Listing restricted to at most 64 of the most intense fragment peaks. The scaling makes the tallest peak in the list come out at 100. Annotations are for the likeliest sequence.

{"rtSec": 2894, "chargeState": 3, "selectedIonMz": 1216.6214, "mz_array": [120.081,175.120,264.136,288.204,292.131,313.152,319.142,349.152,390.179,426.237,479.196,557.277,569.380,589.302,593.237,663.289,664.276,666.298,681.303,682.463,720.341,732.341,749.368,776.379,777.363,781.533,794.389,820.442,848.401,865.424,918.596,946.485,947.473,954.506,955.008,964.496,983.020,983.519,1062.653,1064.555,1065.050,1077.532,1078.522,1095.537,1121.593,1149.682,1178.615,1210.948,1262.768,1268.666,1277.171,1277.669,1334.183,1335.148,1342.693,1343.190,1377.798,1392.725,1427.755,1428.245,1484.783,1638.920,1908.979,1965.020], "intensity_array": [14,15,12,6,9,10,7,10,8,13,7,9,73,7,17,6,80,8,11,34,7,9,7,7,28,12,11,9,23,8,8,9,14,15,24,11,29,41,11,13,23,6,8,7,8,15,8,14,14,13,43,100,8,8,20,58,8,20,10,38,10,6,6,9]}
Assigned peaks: y1 175.120; y2 288.204; y5 569.380; y6 682.463; y7 781.533; y8 918.596; y10 1062.653; y11 1149.682; y12 1262.768; y13 1377.798; y15 1638.920; y18(2+) 954.506; y19 1965.020; y19(2+) 983.020; y20(2+) 1064.555; y24(2+) 1277.171; y25(2+) 1342.693; y27(2+) 1427.755; b2 292.131; b3 349.152; b6 681.303; b7 794.389; b8 865.424; b9 964.496; b10 1095.537; y24-NH3(2+) 1268.666; y25-NH3(2+) 1334.183; b4-NH3 479.196; b5-NH3 593.237; b6-H2O 663.289; b6-NH3 664.276; b7-H2O 776.379; b7-NH3 777.363; b8-NH3 848.401; b9-H2O 946.485; b9-NH3 947.473; b10-H2O 1077.532; b10-NH3 1078.522; a2 264.136; parent-NH3(3+) 1210.948; internal-PTN 313.152; internal-GFN 319.142; internal-GFNA 390.179; internal-PTNL 426.237; internal-PTNLY 589.302; Imm-F 120.081; y18(2+) iso1 955.008; y19(2+) iso1 983.519; y20(2+) iso1 1065.050; y24(2+) iso1 1277.669; y25(2+) iso1 1343.190
Sequence: QYGFNAIAVMPTNLYGPGDNFDLSGSHVLPALLR
Est. probability: 0.99
Modified residues: none; Elemental formula: C166H251N43O48S; Monoisotopic mass: 3646.8242 Da; Organism: Nitratidesulfovibrio vulgaris

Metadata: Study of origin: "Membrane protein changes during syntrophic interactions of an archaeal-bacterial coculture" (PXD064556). Species in the dataset: Nitratidesulfovibrio vulgaris str. Hildenborough and Methanococcus maripaludis S2. Protein digestion was performed with trypsin. Spectra were recorded on Orbitrap Exploris 480 using HCD fragmentation.